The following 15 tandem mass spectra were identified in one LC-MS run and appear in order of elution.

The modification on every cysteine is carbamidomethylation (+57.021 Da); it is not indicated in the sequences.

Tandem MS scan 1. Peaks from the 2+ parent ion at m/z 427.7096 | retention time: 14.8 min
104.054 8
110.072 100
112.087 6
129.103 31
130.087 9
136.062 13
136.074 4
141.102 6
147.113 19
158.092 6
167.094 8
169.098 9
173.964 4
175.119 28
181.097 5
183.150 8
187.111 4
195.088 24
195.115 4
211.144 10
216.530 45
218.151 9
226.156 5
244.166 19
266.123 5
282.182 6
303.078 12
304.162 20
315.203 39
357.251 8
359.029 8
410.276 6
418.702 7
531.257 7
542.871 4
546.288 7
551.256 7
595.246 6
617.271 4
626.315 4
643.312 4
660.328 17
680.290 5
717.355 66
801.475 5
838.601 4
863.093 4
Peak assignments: y1 +R (175.119), y2 +E (304.162), y4 +IE (546.288), y5 +N (660.328), y6 +G (717.355), b2 +HG (195.088), b5 +NIE (551.256), b6 +E (680.290), y1-NH3 (158.092), y5-NH3 (643.312), a2 (167.094), precursor-H2O^2+ (418.702), immonium H (110.072), immonium R-NH3 (112.087)
What it could be:
1. HGNIEER (high)
PTMs: none
Backbone bonds with an ion: 5 of 6
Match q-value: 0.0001
Precursor neutral mass: 853.405 Da
Residues whose order the peaks leave open: I4-E5

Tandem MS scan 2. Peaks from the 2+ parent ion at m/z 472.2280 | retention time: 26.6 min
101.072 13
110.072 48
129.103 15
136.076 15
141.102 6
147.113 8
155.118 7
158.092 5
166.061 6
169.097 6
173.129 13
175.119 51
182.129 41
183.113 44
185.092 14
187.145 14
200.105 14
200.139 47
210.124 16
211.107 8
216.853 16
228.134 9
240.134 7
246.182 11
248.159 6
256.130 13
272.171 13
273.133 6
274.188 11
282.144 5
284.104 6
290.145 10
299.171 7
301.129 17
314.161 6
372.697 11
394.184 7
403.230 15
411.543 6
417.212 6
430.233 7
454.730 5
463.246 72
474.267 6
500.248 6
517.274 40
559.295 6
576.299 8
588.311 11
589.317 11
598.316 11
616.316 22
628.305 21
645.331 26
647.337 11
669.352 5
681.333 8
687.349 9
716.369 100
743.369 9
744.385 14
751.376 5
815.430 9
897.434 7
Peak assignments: y1 +R (175.119), y2 +P (272.171), y7^2+ (394.184), y1-NH3 (158.092), a2 (129.103)
What it could be:
1. VGPSDDTPR (fairly high)
PTMs: none
Backbone bonds with an ion: 3 of 8
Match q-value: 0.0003
Precursor neutral mass: 942.441 Da
Residues whose order the peaks leave open: V1-G2, P3-T7
Looks chimeric with: KTEAPAAPAAQETK/3 at m/z 471.58, with y1 (147.113), y2 (248.159), y5 (576.299), b6 (598.316), y6 (647.337), b7 (669.352), y7 (744.385), y8 (815.430)

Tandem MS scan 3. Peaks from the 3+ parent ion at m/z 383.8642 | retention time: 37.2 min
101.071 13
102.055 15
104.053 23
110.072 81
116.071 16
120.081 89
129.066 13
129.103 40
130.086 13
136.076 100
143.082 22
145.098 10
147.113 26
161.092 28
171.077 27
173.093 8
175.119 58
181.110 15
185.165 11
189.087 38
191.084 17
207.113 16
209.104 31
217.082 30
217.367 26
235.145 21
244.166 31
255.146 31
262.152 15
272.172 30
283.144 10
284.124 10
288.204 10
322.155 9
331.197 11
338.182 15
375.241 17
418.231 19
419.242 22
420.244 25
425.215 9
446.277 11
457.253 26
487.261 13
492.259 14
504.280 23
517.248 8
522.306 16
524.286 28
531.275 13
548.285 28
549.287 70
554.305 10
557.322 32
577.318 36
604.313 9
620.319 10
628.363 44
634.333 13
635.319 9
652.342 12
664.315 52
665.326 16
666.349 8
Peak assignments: y1 +R (175.119), y2 +S (262.152), y3 +L (375.241), y4 +F (522.306), immonium Q (101.071), immonium F (120.081)
What it could be:
1. GRDNGQFLSR (fairly high)
PTMs: none
Backbone bonds with an ion: 4 of 9
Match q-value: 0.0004
Precursor neutral mass: 1148.571 Da
Residues whose order the peaks leave open: G1-Q6

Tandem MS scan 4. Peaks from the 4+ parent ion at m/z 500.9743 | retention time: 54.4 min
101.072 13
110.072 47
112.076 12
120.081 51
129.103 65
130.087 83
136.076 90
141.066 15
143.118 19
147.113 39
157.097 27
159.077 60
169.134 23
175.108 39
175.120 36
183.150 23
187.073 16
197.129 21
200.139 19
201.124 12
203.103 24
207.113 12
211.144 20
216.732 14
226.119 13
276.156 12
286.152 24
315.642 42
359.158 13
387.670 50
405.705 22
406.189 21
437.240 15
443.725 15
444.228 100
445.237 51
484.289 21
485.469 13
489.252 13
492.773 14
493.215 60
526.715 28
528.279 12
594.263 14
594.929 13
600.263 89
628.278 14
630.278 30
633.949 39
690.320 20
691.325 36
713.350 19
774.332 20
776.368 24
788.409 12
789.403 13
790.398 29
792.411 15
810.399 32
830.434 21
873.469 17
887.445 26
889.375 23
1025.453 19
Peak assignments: y1 +R (175.120), y3 +CA (406.189), y4 +S (493.215), y5 +H (630.278), y5^2+ (315.642), y6^2+ +S (359.158), y7 +G (774.332), y7^2+ (387.670), y9^2+ +YD (526.715), y15^3+ (600.263), y16^3+ +T (633.949), b2 +TT (203.103), a2 (175.108), immonium Q (101.072), immonium H (110.072), immonium F (120.081), immonium Y (136.076)
What it could be:
1. TTMRPQSFYDGSHSCAR (high)
PTMs: only the fixed ones
Backbone bonds with an ion: 9 of 16
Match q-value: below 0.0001
Precursor neutral mass: 1999.868 Da
Residues whose order the peaks leave open: M3-F8, Y9-D10, C15-A16

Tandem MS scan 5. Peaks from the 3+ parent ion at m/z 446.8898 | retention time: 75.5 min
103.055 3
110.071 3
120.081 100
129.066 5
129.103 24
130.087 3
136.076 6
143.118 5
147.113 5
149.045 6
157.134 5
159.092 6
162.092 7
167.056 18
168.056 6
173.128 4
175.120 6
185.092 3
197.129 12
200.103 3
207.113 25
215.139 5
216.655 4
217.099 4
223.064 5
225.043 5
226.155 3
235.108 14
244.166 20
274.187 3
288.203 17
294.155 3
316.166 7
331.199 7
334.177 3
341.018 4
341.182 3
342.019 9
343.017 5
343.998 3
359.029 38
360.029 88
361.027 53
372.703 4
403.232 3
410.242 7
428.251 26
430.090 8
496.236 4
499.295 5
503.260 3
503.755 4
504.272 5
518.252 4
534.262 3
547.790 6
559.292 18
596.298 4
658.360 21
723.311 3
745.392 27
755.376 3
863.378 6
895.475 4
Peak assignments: y1 +R (175.120), y2 +V (274.187), y3 +E (403.232), y4 +D (518.252), y7 +DTE (863.378), y8^2+ +K (496.236), y10^2+ +SL (596.298), b2 +FS (235.108), b2-H2O (217.099), a2 (207.113), immonium F (120.081)
What it could be:
1. FSLKDTEDEVR (fairly high)
PTMs: none
Backbone bonds with an ion: 8 of 10
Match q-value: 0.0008
Precursor neutral mass: 1337.648 Da
Residues whose order the peaks leave open: D5-E7
Looks chimeric with: IMNSFSVMPSPK/3 at m/z 446.56, with y1 (147.113), y2 (244.166), y3 (331.199), y4 (428.251), y5 (559.292), y6 (658.360), y7 (745.392)

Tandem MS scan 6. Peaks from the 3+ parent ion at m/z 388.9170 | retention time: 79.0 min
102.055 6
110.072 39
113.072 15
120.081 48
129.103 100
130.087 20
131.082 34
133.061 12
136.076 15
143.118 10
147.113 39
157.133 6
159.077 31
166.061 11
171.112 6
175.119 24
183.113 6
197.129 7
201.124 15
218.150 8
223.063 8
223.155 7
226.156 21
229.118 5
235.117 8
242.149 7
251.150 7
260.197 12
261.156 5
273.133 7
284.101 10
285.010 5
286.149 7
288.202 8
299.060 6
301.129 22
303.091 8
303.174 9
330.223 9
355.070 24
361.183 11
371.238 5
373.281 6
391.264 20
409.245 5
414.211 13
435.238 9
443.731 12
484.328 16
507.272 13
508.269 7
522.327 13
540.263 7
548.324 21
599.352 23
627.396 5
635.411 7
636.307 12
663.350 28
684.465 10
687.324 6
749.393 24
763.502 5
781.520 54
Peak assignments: y1 +K (147.113), y2 +I (260.197), y3 +I (373.281), y6 +PTL (684.465), y7 +P (781.520), y7^2+ (391.264), b2 +AS (159.077), y1-H2O (129.103), y1-NH3 (130.087), y7-H2O (763.502), a2 (131.082), int(PPTL) (409.245), int(PPTLI) (522.327), int(PPTLII) (635.411)
What it could be:
1. ASPKPPTLIIK (high)
PTMs: none
Backbone bonds with an ion: 6 of 10
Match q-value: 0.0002
Precursor neutral mass: 1163.729 Da
Residues whose order the peaks leave open: A1-S2, P3-K4, P6-L8

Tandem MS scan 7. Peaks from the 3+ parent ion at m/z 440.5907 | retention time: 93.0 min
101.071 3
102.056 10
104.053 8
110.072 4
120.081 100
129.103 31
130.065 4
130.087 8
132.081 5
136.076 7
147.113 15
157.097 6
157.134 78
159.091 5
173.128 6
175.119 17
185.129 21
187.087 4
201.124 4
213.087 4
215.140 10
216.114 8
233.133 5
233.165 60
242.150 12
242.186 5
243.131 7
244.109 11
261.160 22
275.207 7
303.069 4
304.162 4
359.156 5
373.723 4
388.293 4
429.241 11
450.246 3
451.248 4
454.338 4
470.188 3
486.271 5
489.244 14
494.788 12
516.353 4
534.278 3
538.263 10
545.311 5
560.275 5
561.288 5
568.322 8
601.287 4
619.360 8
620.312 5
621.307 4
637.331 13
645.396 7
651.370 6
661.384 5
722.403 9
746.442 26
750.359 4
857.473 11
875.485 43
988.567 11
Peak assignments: y1 +K (147.113), y2 +K (275.207), y3 +L (388.293), y4 +Q (516.353), y5 +E (645.396), y6 +T (746.442), y6^2+ (373.723), y7 +E (875.485), y8 +L (988.567), y8^2+ (494.788), y9^2+ +F (568.322), b2 +AL (185.129), y1-H2O (129.103), y1-NH3 (130.087), y7-H2O (857.473), y7-H2O^2+ (429.241), y8-NH3^2+ (486.271), a2 (157.134), int(LF-CO) (233.165), int(QL) (242.150), int(LK) (242.186), int(LF) (261.160), int(TEQ) (359.156), immonium Q (101.071), immonium E (102.056), immonium F (120.081)
What it could be:
1. ALFLETEQLKK (high)
PTMs: none
Backbone bonds with an ion: 9 of 10
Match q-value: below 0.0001
Precursor neutral mass: 1318.750 Da
Residues whose order the peaks leave open: A1-L2

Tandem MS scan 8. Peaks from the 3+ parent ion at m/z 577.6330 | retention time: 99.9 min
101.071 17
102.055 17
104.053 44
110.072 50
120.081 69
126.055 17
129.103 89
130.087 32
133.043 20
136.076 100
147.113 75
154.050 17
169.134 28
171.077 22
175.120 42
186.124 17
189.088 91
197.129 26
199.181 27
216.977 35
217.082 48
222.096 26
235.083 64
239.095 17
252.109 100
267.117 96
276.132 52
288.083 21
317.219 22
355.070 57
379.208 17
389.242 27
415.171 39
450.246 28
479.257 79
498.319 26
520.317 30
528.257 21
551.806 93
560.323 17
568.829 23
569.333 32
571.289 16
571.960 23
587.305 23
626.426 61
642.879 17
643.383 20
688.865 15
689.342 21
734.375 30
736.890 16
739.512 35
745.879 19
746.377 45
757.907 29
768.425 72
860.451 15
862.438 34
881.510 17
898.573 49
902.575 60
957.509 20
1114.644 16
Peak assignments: y1 +K (147.113), y3 +LE (389.242), y10 (1114.644), y12^2+ +GI (642.879), y14^2+ +DD (757.907), b2 +SE (217.082), y1-H2O (129.103), y1-NH3 (130.087), y9-H2O^2+ (520.317), a2 (189.088), precursor-NH3^3+ (571.960), immonium E (102.055), y12^2+ iso1 (643.383)
What it could be:
1. SEDDGIGKENLAILEK (fairly high)
PTMs: none
Backbone bonds with an ion: 5 of 15
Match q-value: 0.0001
Precursor neutral mass: 1729.877 Da
Residues whose order the peaks leave open: S1-E2, G5-I6, G7-I13, L14-E15

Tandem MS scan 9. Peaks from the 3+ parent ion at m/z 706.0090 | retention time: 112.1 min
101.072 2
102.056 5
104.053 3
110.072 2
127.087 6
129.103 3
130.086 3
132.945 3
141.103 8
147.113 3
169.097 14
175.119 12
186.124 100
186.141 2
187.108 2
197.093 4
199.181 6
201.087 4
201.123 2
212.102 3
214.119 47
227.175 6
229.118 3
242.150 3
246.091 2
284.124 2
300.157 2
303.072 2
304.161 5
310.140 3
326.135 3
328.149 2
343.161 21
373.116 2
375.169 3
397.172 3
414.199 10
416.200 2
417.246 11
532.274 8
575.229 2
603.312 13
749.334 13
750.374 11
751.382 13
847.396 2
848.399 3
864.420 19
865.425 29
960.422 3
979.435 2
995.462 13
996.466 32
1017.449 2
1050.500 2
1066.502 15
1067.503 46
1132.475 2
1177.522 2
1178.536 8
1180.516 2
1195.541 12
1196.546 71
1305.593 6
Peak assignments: y1 +K (147.113), y6 (749.334), y6^2+ (375.169), y8 +PN (960.422), y9 +G (1017.449), y10 +D (1132.475), b2 +LL (227.175), y1-H2O (129.103), y1-NH3 (130.086), a2 (199.181), immonium Q (101.072), immonium E (102.056), immonium M (104.053)
What it could be:
1. LLIQAEQTSDGPNPCDMVK (fairly high)
PTMs: only the fixed ones
Backbone bonds with an ion: 6 of 18
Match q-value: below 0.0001
Precursor neutral mass: 2115.005 Da
Residues whose order the peaks leave open: I3-S9, P12-N13, P14-V18
Looks chimeric with: NVEAMNFADIER/2 at m/z 704.83, with y1 (175.119), b2 (214.119), y2 (304.161), b3 (343.161), b4 (414.199), y3 (417.246), y4 (532.274), y5 (603.312), y6 (750.374), y7 (864.420), y8 (995.462), y9 (1066.502), y10 (1195.541)

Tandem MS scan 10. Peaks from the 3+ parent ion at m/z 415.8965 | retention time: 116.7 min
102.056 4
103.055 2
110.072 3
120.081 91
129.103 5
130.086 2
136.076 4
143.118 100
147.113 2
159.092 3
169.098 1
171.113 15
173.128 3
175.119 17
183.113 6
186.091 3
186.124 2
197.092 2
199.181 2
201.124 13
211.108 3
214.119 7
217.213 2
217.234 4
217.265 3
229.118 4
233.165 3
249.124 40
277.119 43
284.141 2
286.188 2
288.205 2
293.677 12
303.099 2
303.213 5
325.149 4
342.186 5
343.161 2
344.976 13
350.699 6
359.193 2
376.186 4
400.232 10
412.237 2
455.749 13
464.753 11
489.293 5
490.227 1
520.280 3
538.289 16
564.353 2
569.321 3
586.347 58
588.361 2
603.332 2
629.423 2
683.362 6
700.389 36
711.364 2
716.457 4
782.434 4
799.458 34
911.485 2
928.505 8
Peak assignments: y1 +R (175.119), y2 +K (303.213), y3 +W (489.293), y4 +P (586.347), y4^2+ (293.677), y5 +N (700.389), y5^2+ (350.699), y6 +V (799.458), y6^2+ (400.232), y7 +E (928.505), y7^2+ (464.753), y8^2+ +F (538.289), y8^3+ (359.193), b2 +GL (171.113), y2-NH3 (286.188), y4-NH3 (569.321), y5-NH3 (683.362), y5-NH3^2+ (342.186), y6-NH3 (782.434), y7-H2O^2+ (455.749), a2 (143.118), int(VN-CO) (186.124), int(EV-CO) (201.124), int(EV-H2O) (211.108), int(VN) (214.119), int(EV) (229.118), int(FE-CO) (249.124), int(FE) (277.119), int(PW) (284.141), int(EVN-H2O) (325.149), int(EVN) (343.161), int(FEV) (376.186), int(PWK) (412.237), int(FEVN) (490.227), immonium E (102.056), immonium F (120.081), immonium W (159.092)
What it could be:
1. GLFEVNPWKR (high)
PTMs: none
Backbone bonds with an ion: 8 of 9
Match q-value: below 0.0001
Precursor neutral mass: 1244.668 Da
Residues whose order the peaks leave open: G1-L2

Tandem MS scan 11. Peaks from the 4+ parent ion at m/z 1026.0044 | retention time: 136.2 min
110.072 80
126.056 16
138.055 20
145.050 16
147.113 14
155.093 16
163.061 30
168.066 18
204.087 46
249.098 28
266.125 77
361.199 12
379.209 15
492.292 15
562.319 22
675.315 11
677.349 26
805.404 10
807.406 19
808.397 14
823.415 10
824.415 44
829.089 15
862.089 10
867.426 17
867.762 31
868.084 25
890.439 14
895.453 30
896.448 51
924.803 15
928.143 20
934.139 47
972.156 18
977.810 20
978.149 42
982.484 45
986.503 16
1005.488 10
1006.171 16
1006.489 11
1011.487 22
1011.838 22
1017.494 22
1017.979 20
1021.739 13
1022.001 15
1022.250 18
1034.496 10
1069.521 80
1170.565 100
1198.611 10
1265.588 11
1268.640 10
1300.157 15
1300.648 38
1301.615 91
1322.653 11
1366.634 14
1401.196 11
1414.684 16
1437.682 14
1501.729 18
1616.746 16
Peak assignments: y1 +K (147.113), y5 (562.319), y6 +D (677.349), y7 +F (824.415), y8 +A (895.453), y9 +S (982.484), y10 +S (1069.521), y11 +T (1170.565), y12 +M (1301.615), y13 +L (1414.684), y14 +S (1501.729), y15 +D (1616.746), b2 +HQ (266.125), b3 +L (379.209), b4 +L (492.292), b7 +EAD (807.406), b14^2+ (808.397), b17^2+ +LKD (986.503), b21^3+ (805.404), b22^3+ +A (829.089), b23^2+ +D (1300.648), b23^3+ (867.426), b24^3+ +S (896.448), b25^3+ +L (934.139), b26^3+ +M (977.810), b27^3+ +T (1011.487), b2-NH3 (249.098), b3-H2O (361.199), b21-H2O^2+ (1198.611), precursor-NH3^4+ (1021.739), immonium H (110.072), b23^3+ iso1 (867.762), b26^3+ iso1 (978.149)
What it could be:
1. HQLLEADISAHEDRLKDLNSQADSLMTSSAFDTSQVK (high)
PTMs: none
Backbone bonds with an ion: 19 of 36
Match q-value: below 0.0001
Precursor neutral mass: 4099.988 Da
Residues whose order the peaks leave open: H1-Q2, E5-D7, I8-R14, L15-D17, L18-Q21, T33-V36

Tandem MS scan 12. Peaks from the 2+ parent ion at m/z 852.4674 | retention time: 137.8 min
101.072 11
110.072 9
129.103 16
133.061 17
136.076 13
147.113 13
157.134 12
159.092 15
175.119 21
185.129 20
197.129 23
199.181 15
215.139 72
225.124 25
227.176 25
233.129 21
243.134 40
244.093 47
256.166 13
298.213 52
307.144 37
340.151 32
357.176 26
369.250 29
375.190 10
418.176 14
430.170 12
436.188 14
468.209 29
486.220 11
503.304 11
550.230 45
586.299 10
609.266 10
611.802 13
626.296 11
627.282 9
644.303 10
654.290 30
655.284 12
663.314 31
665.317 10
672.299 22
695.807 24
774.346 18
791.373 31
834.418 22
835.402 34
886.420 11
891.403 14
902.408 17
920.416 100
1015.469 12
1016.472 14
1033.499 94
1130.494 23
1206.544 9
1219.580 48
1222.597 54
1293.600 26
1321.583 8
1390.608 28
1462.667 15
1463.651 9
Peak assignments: y1 +K (147.113), y4 +PMK (503.304), y10 (1222.597), y10^2+ (611.802), b2 +IL (227.176), b3 +A (298.213), y1-H2O (129.103), a2 (199.181)
What it could be:
1. ILALAPTFEMNPMKK (fairly high)
PTMs: none
Backbone bonds with an ion: 5 of 14
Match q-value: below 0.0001
Precursor neutral mass: 1702.920 Da
Residues whose order the peaks leave open: L4-A5, P6-N11, P12-K14
Looks chimeric with: ELAPYDENWFYTR/2 at m/z 852.39, with y1 (175.119), b2 (243.134), y4 (586.299), y6 (886.420), y7 (1015.469), y8 (1130.494), y10 (1390.608)

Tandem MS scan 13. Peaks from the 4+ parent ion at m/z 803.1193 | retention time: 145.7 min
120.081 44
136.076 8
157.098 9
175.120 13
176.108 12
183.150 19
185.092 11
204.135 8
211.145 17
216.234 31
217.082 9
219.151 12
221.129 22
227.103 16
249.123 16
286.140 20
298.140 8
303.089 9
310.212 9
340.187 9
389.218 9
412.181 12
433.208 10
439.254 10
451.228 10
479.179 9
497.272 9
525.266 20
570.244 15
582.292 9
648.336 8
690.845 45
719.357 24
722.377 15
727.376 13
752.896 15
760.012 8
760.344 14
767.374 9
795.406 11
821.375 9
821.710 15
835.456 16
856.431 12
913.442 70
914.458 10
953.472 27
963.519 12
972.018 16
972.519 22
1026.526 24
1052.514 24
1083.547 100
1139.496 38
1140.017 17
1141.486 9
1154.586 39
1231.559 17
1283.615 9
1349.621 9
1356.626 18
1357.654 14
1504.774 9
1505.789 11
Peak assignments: y1 +R (175.120), y5 (767.374), y8 +PCD (1139.496), y8^2+ (570.244), y10 +PL (1349.621), y18^3+ (760.012), y20^2+ +PS (1231.559), y20^3+ (821.375), b3 +GDI (286.140), b4 +F (433.208), immonium F (120.081), y18^3+ iso1 (760.344), y20^3+ iso1 (821.710)
What it could be:
1. GDIFVSEPSPDLEAHEHPLPCDQMFWR (fairly high)
PTMs: only the fixed ones
Backbone bonds with an ion: 8 of 26
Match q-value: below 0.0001
Precursor neutral mass: 3208.448 Da
Residues whose order the peaks leave open: G1-I3, V5-E7, P8-S9, P10-H17, P18-L19, P20-D22, Q23-W26
Looks chimeric with: FTDDYQLFEELGK/2 at m/z 802.88, with y2 (204.135), b2 (249.123), b4 (479.179), y6 (722.377), y7 (835.456), y8 (963.519)

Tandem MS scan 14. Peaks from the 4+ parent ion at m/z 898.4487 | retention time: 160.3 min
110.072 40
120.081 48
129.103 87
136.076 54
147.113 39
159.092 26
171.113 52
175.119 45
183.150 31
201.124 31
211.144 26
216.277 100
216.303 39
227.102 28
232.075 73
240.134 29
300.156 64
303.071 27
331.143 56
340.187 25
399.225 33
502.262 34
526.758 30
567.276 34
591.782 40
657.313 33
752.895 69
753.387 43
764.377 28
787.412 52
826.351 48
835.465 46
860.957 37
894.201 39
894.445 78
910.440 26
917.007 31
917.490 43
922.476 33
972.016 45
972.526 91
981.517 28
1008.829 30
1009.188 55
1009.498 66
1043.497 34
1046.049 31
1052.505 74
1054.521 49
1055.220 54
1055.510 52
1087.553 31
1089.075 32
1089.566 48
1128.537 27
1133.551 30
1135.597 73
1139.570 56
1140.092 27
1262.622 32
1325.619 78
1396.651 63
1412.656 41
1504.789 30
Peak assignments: y1 +R (175.119), y7 (835.465), y8 +H (972.526), y9 +Y (1135.597), y15^2+ (917.007), y18^2+ +SEQ (1089.075), y21^2+ +DMT (1262.622), y23^3+ +LK (922.476), y26^3+ +GSD (1008.829), y27^3+ +H (1054.521), y28^3+ +V (1087.553), b2 +AC (232.075), b3 +V (331.143), b5 +VH (567.276), b8 +GSD (826.351), b11^2+ +LKD (591.782), b12^2+ +M (657.313), y16-H2O^2+ (972.016), b13-H2O (1396.651), precursor-NH3^4+ (894.201), immonium H (110.072), immonium F (120.081), immonium Y (136.076), precursor-NH3^4+ iso1 (894.445)
What it could be:
1. ACVVHGSDLKDMTSEQLDDILKYHTEIVFAR (fairly high)
PTMs: only the fixed ones
Backbone bonds with an ion: 14 of 30
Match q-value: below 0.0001
Precursor neutral mass: 3589.766 Da
Residues whose order the peaks leave open: A1-C2, G6-D8, L9-K10, S14-Q16, L17-K22, T25-A30

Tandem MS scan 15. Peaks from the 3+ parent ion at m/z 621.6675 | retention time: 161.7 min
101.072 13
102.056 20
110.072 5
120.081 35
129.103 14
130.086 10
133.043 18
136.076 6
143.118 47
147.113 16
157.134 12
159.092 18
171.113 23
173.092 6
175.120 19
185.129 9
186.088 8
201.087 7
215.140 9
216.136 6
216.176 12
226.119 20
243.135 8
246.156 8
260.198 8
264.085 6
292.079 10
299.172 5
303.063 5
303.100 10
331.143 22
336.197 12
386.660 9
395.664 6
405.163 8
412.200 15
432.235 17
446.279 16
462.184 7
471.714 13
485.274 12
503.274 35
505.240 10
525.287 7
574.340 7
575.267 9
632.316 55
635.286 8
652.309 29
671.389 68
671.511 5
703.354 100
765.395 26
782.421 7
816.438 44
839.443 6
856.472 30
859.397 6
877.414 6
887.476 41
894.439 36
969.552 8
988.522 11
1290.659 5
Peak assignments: y1 +K (147.113), y2 +L (260.198), y3 +W (446.279), y4 +Q (574.340), y5 +P (671.389), y5^2+ (336.197), y7 +GQ (856.472), y8 +L (969.552), y8^2+ (485.274), b4 (505.240), b5 +F (652.309), b6 +I (765.395), b7 +E (894.439), y1-H2O (129.103), y1-NH3 (130.086), y6-NH3 (782.421), y7-NH3 (839.443), b2-H2O (226.119), b5-NH3 (635.286), b7-NH3 (877.414), a2 (216.136), int(LGQ) (299.172), int(PQW) (412.200), int(PQWL) (525.287), immonium Q (101.072), immonium E (102.056), immonium F (120.081), immonium W (159.092)
What it could be:
1. KDNFFIELGQPQWLK (high)
PTMs: none
Backbone bonds with an ion: 10 of 14
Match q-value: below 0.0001
Precursor neutral mass: 1861.981 Da
Residues whose order the peaks leave open: K1-F4, G9-Q10
Looks chimeric with: AVCMLSNTTAIAEAWAR/3 at m/z 622.31, with b2 (171.113), y1 (175.120), y2 (246.156), b3 (331.143), y3 (432.235), b4 (462.184), y4 (503.274), b5 (575.267), y5 (632.316), y6 (703.354), y7 (816.438), y8 (887.476), y9 (988.522)

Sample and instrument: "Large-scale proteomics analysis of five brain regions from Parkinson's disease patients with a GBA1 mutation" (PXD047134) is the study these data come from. Sample: Homo sapiens. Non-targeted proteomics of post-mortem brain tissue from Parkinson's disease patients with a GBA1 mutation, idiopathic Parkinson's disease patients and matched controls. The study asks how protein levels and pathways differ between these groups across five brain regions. The protease used was trypsin. Spectra were recorded on Q Exactive HF using HCD fragmentation.